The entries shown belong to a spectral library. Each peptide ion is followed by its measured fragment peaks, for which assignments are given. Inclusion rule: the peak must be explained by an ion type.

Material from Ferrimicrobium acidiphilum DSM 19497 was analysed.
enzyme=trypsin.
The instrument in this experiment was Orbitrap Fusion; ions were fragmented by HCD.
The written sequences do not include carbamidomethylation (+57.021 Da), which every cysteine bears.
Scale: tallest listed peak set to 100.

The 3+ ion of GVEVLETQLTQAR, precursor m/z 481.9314
129.101 72 a2+
157.096 36 b2+
175.118 7 y1+
185.164 8 int VL-CO
201.122 14 int VE-CO
211.106 4 int VE-H2O
212.102 4 int TQ-H2O
213.159 5 int VL
215.138 9 int LT
229.118 12 int VE
230.113 11 int TQ
238.134 3 y4++
243.133 17 int LE
246.155 11 y2+
286.139 21 b3+
324.191 7 int EVL-H2O
326.170 4 int LET-H2O
342.199 9 int EVL
344.184 4 int LET
349.700 8 y6-H2O++
357.184 3 y3-NH3+
374.214 25 y3+
385.208 12 b4+
400.224 4 y7-H2O++
409.225 5 y7++
458.234 5 y4-NH3+
470.295 3 a5+
475.262 100 y4+
498.293 9 b5+
521.287 9 y9-H2O++
570.335 5 y5-H2O+
571.319 5 y5-NH3+
588.347 90 y5+
599.344 4 a6+
627.336 9 b6+
698.395 4 y6-H2O+
699.382 12 y6-NH3+
710.375 6 b7-H2O+
716.406 26 y6+
799.443 7 y7-H2O+
817.454 40 y7+
838.428 5 b8-H2O+
856.445 3 b8+
928.486 12 y8-H2O+
929.478 8 y8-NH3+
946.494 26 y8+
1041.564 4 y9-H2O+
1059.581 14 y9+
Confidence in the match: 99%

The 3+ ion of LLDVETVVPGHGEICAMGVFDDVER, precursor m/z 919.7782
199.180 11 a2+
227.176 8 b2+
342.203 21 b3+
653.345 7 b6-H2O+
671.368 5 b6+
752.415 7 b7-H2O+
780.353 17 y6+
867.889 7 y15++
911.440 5 b17++
911.944 6 b17++ isotope
936.440 27 y8+
944.922 68 y17++
945.423 100 y17++ isotope
994.455 37 y18++
994.958 50 y18++ isotope
1043.995 7 y19++
1044.502 12 y19++ isotope
1067.489 10 y9+
1094.517 22 y20++
1138.534 8 y10+
1150.532 10 y21-NH3++
1159.037 24 y21++
1208.570 9 y22++
1266.084 20 y23++
1298.551 9 y11+
1597.723 6 y14+
1888.820 14 y17+
Confidence in the match: 99%

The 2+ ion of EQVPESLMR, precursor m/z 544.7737
240.097 19 b2-H2O+
258.108 22 b2+
339.166 5 b3-H2O+
357.177 6 b3+
366.689 30 y6++
416.226 3 y7++
506.282 7 y4+
635.320 4 y5+
732.371 100 y6+
831.438 22 y7+
Confidence in the match: 99%

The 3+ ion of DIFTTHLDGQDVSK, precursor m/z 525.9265
147.113 4 y1+
201.123 85 a2+
221.129 3 int FT-CO
229.118 12 b2+
234.145 9 y2+
239.115 2 int TH
249.123 3 int FT
333.212 4 y3+
449.888 2 y12+++
487.230 4 int FTTH
499.749 17 y9++
541.268 3 y10-H2O++
550.273 17 y10++
591.789 2 y11-H2O++
600.796 18 y11++
633.321 7 y6+
665.325 15 y12-H2O++
674.331 100 y12++
715.337 3 b6+
748.346 16 y7+
861.432 16 y8+
998.485 6 y9+
1099.536 4 y10+
Confidence in the match: 99%

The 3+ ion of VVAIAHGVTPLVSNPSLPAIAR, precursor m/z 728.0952
171.149 3 a2+
183.149 4 int PL-CO
199.144 4 b2+
211.143 3 int PL
246.156 3 y2+
264.169 4 y5++
270.181 3 b3+
310.212 2 int PLV
412.754 25 y8++
464.275 3 b10-H2O++
473.280 9 b10++
527.331 34 y5+
529.824 6 b11++
579.356 6 b12++
591.365 3 b6+
613.868 4 b13-H2O++
622.875 4 b13++
640.416 8 y6+
648.377 2 b7+
670.890 3 b14-H2O++
722.419 10 parent-NH3+++
747.452 12 b8+
763.421 3 b16-NH3++
824.500 100 y8+
830.489 7 b9-H2O+
848.501 26 b9+
856.482 2 y17-NH3++
938.540 13 y9+
1008.552 5 y10-NH3+
1025.574 22 y10+
1030.649 2 a11+
1058.637 46 b11+
1124.645 3 y11+
1157.705 18 b12+
1226.725 10 b13-H2O+
1244.736 6 b13+
1340.771 3 b14-H2O+
1358.777 15 b14+
Confidence in the match: 99%